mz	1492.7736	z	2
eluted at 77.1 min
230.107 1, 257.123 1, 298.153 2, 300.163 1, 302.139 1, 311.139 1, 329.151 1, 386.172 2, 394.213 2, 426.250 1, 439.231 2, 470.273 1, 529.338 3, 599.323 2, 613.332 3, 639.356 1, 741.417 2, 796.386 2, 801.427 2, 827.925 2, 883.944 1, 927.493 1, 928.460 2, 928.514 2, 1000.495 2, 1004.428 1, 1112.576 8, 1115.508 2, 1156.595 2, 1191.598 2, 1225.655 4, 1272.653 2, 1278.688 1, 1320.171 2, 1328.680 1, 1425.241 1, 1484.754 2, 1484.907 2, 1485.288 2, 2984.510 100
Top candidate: DRLIADTSTIITEARIYVANGDLFGLM[Oxidation]
Posterior probability: 0.55
Neutral mass: 2983.533 Da
Peak labels: {"1328.680": "y12", "1484.754": "y13"}

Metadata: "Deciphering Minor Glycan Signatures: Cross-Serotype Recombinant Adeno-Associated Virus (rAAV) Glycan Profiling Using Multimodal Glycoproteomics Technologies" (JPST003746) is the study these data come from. The sample: organism: adeno-associated virus (recombinant vector); strain: AAV serotype 5; material: purified recombinant AAV vector preparation. The proteins were cleaved with Asp-N. Mass spectrometer: timsTOF fleX MALDI-2.